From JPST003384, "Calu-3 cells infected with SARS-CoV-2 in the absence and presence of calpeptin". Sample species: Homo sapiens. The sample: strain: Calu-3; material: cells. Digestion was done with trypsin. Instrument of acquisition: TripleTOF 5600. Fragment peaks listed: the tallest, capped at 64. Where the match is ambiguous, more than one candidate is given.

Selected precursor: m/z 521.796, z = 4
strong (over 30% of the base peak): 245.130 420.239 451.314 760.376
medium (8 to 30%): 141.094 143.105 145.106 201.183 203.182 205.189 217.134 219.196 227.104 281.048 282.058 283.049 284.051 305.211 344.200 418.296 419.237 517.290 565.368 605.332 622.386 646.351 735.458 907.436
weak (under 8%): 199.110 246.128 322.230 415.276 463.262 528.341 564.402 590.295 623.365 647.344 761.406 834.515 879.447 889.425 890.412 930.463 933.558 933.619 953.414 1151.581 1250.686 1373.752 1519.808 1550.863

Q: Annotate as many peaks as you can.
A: y1+ 451.314; y2+ 565.368; y3+ 622.386; y4+ 735.458; y6+ 933.619; b1+ 420.239; b2+ 517.290; b4+ 760.376; b5+ 907.436; b7+ 1151.581; b11+ 1519.808; y11-NH3+ 1550.863; b5-H2O+ 889.425; b5-NH3+ 890.412; a5+ 879.447; internal FP-CO 217.134; internal PE 227.104; internal FP 245.130; cleaved tag 305.211

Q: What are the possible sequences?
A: (itraq8)-DPENFPFVVLGNK(itraq8)
Estimated confidence: very high, 99%

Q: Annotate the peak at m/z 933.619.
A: The annotation at m/z 933.619 is y6+, which stands for the last 6 residues (VVLGNK), charge 1+.

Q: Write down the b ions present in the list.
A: b1, b2, b4, b5, b7 and b11.

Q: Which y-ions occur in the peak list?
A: y1, y2, y3, y4 and y6.

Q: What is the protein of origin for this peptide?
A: Ras-related protein Rab-7a (RAB7A, P51149), residues 114 to 126.